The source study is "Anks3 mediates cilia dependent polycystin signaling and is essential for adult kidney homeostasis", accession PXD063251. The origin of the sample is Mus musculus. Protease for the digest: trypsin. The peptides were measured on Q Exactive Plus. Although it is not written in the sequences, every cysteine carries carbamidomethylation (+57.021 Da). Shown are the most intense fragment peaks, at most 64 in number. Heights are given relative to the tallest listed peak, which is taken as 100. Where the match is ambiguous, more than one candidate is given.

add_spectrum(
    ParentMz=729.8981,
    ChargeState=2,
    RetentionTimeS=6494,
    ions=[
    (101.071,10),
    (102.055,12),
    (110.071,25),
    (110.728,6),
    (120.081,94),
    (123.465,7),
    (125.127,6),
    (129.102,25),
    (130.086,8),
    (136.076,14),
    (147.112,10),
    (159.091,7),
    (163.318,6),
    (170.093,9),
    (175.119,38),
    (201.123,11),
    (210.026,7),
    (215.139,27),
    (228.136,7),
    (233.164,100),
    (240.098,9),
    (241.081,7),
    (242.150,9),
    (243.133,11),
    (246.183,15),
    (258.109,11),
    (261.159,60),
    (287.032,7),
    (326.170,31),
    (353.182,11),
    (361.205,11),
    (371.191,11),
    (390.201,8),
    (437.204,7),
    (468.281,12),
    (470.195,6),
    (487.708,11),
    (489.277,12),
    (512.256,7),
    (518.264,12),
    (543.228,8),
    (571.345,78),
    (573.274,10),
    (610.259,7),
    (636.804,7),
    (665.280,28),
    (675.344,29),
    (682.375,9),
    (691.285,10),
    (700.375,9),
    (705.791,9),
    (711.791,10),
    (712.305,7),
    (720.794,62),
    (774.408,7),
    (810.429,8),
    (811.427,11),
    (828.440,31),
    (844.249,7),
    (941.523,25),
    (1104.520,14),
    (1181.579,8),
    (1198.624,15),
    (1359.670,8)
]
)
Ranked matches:
* FLEQIQEPLDVK	0.99
Calculated mass: 1457.7766 Da
Error: +3.5 ppm
Backbone bonds with an ion: 9 of 11
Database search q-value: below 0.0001
Source protein: Regulator of sex-limitation candidate 8 (Zfp759, Q7M6X3)
Protein positions: 56-67
Species: Mus musculus
Fragment assignments:
233.16	a2
120.08	imm F
571.35	y5
261.16	b2
326.17	int PLD
828.44	y7
215.14	int LE-CO
129.10	y1-H2O
941.52	y8
1198.62	y10
246.18	y2
518.26	b4
102.06	imm E
811.43	y7-NH3
258.11	int EQ
371.19	int LEQ
353.18	int LEQ-H2O
243.13	int LE
361.21	y3
147.11	y1
101.07	imm Q
242.15	int QI
700.38	y6
240.10	int EQ-H2O
682.38	y6-H2O
390.20	b3
810.43	y7-H2O
130.09	y1-NH3